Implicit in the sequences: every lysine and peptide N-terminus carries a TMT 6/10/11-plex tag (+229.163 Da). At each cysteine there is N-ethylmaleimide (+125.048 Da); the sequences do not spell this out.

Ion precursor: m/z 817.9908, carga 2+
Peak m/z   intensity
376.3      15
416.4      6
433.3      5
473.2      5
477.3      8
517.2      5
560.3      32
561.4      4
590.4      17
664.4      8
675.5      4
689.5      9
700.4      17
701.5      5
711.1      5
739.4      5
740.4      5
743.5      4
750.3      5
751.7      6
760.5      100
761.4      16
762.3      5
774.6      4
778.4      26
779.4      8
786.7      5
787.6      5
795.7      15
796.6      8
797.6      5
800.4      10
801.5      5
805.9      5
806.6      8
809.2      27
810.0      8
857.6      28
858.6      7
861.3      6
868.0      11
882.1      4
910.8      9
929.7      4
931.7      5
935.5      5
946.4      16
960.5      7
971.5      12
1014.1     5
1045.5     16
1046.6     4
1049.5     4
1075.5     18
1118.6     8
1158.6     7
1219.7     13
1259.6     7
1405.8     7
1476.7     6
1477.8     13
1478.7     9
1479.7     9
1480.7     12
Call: WTFNPAVLTK, probability 99%
Mods: only the fixed ones | Molecular formula: C73[13C]8H125N15[15N]2O18 | Explained intensity: 57% | Cleavages seen: 9 of 9 | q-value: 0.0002 | Protein: E3 ubiquitin-protein ligase MIB1 (Mib1, Q80SY4) | Position in protein: 304-313 | Observed mass: 1633.967 Da
Matched peaks: y_1 376.3; b_1 416.4; y_2 477.3; b_2 517.2; y_8^2 560.3; y_3 590.4; b_3 664.4; y_4 689.5; y_5-17 743.5; a_4 750.3; y_5 760.5; b_4 778.4; b_4 iso1 779.4; precursor-18^2 809.2; y_6 857.6; y_6 iso1 858.6; b_6 946.4; y_7 971.5; b_7 1045.5; b_7 iso1 1046.6; y_8 1118.6; b_8 1158.6; y_9 1219.7; b_9 1259.6

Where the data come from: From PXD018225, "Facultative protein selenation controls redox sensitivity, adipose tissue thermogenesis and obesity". This one is from Mus musculus. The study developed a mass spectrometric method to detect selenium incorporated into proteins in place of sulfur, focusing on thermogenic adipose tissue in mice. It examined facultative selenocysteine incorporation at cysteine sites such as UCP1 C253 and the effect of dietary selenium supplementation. The digestion used trypsin. Fragmentation: CID; instrument: LTQ Orbitrap Velos. The fragment scans are low resolution (about ±0.5 m/z).